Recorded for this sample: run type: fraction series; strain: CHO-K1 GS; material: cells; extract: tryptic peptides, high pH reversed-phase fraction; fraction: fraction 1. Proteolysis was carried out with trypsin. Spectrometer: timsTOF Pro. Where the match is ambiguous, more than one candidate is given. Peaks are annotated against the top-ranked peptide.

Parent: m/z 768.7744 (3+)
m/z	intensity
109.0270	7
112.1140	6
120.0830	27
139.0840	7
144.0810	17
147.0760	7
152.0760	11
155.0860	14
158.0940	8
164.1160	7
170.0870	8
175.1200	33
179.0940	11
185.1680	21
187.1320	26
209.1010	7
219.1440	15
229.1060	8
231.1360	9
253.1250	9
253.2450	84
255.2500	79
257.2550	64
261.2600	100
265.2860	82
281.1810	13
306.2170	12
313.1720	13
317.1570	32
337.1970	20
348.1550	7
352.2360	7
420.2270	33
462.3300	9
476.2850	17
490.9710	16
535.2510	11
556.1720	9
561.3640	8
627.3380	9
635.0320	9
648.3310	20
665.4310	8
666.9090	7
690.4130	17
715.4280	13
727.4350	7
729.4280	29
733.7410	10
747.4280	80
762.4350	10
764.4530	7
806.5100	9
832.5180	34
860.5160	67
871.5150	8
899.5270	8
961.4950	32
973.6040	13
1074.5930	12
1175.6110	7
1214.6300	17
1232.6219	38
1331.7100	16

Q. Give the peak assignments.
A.
- y1, 175.1200
- y4, 420.2270
- y5, 535.2510
- y6, 648.3310
- y9, 961.4950
- y10, 1074.5930
- y11, 1175.6110
- y13, 1331.7100
- b3, 476.2850
- b5, 690.4130
- b6, 747.4280
- b7, 860.5160
- b8, 973.6040
- y1-NH3, 158.0940
- y12-H2O, 1214.6300
- b6-H2O, 729.4280

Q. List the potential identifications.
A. [TMTpro]-GGGLTGLLVGTLDVVLDSSAR
Posterior probability: 99%
Also possible: none

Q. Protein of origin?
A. TBC1 domain family member 9B (Tbc1d9b, A0A9J7GGA0), residues 35 to 55.

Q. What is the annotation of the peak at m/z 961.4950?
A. Assignment for m/z 961.4950: y9, i.e. the last 9 residues (DVVLDSSAR), charge 1+.

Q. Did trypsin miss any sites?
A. There are none.

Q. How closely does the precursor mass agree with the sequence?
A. With a calculated m/z of 768.7746, the error comes to -0.3 ppm.